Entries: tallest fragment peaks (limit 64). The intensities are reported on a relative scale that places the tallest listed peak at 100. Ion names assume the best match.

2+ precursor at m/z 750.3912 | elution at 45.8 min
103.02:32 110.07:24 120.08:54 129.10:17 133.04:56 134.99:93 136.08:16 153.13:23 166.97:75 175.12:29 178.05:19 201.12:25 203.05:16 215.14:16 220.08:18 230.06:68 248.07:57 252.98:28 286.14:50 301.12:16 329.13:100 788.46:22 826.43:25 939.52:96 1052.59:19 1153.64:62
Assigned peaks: 153.13 y1 +K[Label:13C(6)], 826.43 y7, 939.52 y8 +L, 1052.59 y9 +L, 1153.64 y10 +T, 248.07 b2 +C[Carbamidomethyl]S, 230.06 b2-H2O, 329.13 b3-H2O, 133.04 a1, 220.08 a2, 201.12 int. VT, 215.14 int. TL
Ranked matches: {"C[Carbamidomethyl]SVTLLNETESLK[Label:13C(6)]": "very high, 99%"}
PTMs: carbamidomethylation on C1 and a heavy SILAC label on K13
Calculated monoisotopic mass: 1498.7644 Da
Precursor error: +2.3 ppm
Matched intensity: 54%
Backbone bonds with an ion: 6 of 12
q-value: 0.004
From protein: Metastasis-associated protein MTA1 (Mta1, Q8K4B0)
Residues: 126-138
Order not shown by the fragments: C1-S2, N7-L12

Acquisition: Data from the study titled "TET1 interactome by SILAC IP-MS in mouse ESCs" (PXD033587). Biological source: Mus musculus. Enzymatic digestion was performed using trypsin. MS2 spectra: HCD, acquired on LTQ Orbitrap Velos.